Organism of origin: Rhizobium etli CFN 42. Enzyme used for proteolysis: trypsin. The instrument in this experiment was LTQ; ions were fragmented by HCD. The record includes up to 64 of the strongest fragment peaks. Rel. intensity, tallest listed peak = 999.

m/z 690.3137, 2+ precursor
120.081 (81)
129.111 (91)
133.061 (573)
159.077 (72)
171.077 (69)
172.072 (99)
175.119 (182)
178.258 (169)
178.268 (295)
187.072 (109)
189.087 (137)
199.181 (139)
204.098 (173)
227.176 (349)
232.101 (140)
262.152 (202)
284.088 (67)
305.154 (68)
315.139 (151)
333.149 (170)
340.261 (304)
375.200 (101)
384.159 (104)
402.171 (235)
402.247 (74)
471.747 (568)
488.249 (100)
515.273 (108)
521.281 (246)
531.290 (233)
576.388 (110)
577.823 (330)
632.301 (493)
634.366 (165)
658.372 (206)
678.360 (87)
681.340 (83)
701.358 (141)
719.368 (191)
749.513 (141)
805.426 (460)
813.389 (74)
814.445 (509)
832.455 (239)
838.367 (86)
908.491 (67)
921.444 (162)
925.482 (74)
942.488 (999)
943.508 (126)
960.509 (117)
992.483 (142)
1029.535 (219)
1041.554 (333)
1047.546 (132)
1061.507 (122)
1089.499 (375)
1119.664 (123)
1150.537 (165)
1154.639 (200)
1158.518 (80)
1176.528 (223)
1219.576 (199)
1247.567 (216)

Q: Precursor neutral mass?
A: Take the m/z, subtract 1.00728, multiply what remains by 2, and you get 1378.613 Da.

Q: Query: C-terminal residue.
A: The residue is asparagine (N).

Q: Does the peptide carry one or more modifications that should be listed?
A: No, none to report.

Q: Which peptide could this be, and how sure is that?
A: GNEQLRDFESAN 99%

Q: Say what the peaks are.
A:
120.081: imm(F)
133.061: y1
172.072: b2
187.072: y2-NH3
204.098: y2
284.088: b3-NH3
681.340: b6-NH3
813.389: b7
838.367: y7
1061.507: y9-H2O
1089.499: b9
1158.518: b10-H2O
1176.528: b10
1219.576: a11
1247.567: b11